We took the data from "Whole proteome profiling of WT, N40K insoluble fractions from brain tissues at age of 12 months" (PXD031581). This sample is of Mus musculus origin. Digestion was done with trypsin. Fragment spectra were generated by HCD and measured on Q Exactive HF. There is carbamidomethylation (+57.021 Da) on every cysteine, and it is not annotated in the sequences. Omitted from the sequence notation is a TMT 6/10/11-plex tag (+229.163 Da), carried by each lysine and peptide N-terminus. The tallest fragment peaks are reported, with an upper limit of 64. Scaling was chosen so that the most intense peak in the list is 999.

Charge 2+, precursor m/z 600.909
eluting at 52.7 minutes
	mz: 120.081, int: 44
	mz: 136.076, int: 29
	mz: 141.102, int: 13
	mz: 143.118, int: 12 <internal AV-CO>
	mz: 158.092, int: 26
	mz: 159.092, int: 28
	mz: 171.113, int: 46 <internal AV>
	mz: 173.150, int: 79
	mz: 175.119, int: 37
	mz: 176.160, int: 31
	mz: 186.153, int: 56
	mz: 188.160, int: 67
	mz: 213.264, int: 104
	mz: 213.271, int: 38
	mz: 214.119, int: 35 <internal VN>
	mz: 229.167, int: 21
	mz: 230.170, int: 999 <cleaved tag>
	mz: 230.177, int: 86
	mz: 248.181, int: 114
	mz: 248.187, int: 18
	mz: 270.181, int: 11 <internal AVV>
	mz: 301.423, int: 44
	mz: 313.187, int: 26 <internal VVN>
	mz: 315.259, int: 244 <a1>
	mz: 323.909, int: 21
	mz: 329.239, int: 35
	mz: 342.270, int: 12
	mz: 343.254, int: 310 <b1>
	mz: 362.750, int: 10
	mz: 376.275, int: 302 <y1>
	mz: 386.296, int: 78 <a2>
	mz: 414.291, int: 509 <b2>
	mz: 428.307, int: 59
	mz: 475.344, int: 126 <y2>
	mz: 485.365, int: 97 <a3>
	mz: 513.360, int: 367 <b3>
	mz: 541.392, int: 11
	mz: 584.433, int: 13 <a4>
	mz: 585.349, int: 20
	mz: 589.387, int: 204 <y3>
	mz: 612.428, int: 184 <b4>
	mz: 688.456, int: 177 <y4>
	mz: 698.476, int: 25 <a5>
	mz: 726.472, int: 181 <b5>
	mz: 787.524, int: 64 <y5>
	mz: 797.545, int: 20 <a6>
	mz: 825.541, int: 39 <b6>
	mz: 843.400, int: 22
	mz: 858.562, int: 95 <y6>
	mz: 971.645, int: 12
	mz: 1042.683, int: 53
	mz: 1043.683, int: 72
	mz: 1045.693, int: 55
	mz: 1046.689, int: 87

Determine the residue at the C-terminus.
Lysine (K)

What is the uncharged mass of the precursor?
1199.803 Da, the result of (m/z minus 1.00728) times 2.

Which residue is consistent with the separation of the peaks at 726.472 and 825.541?
The gap is 99.069, which matches valine (V), residue mass 99.068.

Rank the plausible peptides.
{"LAVVNVK": "confident, 99%"}

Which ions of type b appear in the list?
b1, b2, b3, b4, b5 and b6.

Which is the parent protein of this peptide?
Exocyst complex component 8 (Exoc8, Q6PGF7), residues 227 to 233.

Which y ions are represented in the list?
y1, y2, y3, y4, y5 and y6.

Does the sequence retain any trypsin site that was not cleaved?
It has none.